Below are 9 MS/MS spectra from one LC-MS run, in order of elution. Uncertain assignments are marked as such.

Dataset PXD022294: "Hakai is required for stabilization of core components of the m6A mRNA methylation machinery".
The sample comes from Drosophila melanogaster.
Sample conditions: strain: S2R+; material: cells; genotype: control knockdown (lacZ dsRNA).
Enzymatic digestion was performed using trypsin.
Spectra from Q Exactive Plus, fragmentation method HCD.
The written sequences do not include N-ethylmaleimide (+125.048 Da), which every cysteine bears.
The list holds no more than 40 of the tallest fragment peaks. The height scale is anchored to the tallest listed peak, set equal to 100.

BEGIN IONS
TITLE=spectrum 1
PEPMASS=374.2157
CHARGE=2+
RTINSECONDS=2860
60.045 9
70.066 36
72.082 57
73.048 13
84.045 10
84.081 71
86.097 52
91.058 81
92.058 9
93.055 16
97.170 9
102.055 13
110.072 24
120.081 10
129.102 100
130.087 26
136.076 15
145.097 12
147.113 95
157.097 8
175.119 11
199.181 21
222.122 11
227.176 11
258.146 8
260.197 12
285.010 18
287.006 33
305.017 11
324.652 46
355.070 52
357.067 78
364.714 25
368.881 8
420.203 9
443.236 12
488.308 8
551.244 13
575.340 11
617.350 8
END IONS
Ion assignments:
Imm-S 60.045
Imm-K-NH3 84.081
Imm-L/I 86.097
y(1)-H2O 129.102
y(1)-NH3 130.087
a(2) 145.097
y(1) 147.113
y(4) 488.308
y(5) 575.340
Proposed peptides: {"ATSLLDK": "65%", "something unlisted": "35%"}

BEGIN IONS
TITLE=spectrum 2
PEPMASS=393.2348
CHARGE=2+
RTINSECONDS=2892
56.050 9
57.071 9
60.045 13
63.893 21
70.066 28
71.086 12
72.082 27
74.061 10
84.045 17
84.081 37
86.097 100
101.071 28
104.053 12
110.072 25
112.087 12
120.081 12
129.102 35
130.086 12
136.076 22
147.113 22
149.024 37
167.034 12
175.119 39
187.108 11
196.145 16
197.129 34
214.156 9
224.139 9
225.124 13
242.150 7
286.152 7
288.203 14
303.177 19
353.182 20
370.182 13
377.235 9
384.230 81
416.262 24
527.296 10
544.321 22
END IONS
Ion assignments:
Imm-Q-NH3 84.045
Imm-L/I 86.097
a(1) 101.071
Imm-R-NH3 112.087
y(1) 175.119
a(2) 214.156
b(2)-H2O 224.139
b(2)-NH3 225.124
b(2) 242.150
y(2) 288.203
b(4)-NH3 353.182
prec-H2O++ 384.230
y(3) 416.262
y(5)-NH3 527.296
y(5) 544.321
Proposed peptides: {"QIGAQLR": "50%", "something unlisted": "50%"}

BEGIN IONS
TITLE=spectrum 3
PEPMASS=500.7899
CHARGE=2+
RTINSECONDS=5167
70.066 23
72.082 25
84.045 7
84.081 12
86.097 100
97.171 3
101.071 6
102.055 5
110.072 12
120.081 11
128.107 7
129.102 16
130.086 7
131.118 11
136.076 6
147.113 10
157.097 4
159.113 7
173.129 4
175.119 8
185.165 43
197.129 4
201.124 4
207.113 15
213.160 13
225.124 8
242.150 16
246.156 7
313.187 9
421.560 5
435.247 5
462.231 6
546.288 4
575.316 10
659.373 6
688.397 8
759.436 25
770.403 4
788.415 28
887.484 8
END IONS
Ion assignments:
Imm-E-H2O 84.045
Imm-L/I 86.097
Imm-Q 101.071
Imm-E 102.055
internal-IS-CO 173.129
y(1) 175.119
internal-IS 201.124
b(2)-NH3 225.124
b(2) 242.150
y(2) 246.156
b(3) 313.187
y(8)-H2O++ 435.247
y(4) 462.231
y(5) 575.316
y(6) 688.397
y(7) 759.436
Proposed peptides: {"LQAIISEAR": "85%", "something unlisted": "15%"}

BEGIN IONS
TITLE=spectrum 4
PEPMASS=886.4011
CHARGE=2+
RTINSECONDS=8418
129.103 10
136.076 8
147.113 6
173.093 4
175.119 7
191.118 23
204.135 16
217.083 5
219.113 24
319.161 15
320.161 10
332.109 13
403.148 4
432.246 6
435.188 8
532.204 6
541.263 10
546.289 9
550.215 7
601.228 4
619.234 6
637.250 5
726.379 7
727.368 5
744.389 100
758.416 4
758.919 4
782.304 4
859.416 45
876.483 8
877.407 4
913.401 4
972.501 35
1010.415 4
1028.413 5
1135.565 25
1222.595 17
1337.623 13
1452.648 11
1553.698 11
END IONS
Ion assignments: no assignments
Proposed peptides: unidentified

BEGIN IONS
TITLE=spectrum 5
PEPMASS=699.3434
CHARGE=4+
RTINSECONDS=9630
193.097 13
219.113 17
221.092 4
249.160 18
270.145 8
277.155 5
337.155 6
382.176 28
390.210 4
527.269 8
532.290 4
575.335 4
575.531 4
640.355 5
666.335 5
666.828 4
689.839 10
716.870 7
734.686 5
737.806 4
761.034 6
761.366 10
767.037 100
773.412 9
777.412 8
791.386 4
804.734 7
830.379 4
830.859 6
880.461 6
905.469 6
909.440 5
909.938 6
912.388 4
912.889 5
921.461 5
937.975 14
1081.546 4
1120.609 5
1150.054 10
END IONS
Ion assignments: no assignments
Proposed peptides: unidentified

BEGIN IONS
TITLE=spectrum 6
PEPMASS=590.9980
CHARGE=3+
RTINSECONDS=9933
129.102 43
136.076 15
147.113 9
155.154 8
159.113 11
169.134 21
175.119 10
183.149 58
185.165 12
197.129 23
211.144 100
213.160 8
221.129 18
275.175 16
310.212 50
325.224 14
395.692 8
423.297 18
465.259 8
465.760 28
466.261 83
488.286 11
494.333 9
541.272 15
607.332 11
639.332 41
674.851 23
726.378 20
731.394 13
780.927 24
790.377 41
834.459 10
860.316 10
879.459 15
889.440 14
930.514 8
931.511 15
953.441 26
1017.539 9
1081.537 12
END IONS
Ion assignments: no assignments
Proposed peptides: no reliable match

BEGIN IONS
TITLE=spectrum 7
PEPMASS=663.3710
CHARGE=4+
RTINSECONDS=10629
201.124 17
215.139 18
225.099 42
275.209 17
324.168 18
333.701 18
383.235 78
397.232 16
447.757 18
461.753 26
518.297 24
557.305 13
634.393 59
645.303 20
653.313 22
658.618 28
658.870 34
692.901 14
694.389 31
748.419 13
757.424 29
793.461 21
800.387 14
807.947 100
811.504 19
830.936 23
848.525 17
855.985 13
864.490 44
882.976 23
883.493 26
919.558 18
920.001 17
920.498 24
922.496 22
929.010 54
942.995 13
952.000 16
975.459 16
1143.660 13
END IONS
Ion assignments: no assignments
Proposed peptides: no reliable match

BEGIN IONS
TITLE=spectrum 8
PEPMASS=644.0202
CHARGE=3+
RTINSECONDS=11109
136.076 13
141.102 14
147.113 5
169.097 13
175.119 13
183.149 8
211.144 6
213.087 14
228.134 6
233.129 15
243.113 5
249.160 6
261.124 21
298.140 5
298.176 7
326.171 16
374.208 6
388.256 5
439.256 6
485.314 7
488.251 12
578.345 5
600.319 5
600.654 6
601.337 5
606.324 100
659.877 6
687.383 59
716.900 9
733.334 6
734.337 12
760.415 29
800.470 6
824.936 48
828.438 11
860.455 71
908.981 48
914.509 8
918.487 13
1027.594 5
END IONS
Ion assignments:
Imm-Y 136.076
internal-PA-CO 141.102
internal-PA 169.097
y(1) 175.119
a(2) 183.149
b(2) 211.144
internal-PAE 298.140
y(8)++ 485.314
y(10)++ 578.345
y(16)+++ 606.324
y(11)++ 659.877
y(12)++ 716.900
y(13)++ 760.415
y(14)++ 824.936
y(15)++ 860.455
y(16)++ 908.981
Proposed peptides: {"IPAESNYADRAVLELLR": "99%"}

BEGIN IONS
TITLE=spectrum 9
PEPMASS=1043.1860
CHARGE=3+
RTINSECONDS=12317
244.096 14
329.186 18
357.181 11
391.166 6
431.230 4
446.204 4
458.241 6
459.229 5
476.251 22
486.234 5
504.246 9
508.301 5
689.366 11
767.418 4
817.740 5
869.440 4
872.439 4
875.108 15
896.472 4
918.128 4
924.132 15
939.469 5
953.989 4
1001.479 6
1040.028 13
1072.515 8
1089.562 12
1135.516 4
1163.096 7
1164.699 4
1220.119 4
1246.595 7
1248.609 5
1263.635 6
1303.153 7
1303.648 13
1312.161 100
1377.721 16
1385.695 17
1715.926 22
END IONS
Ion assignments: no assignments
Proposed peptides: no reliable match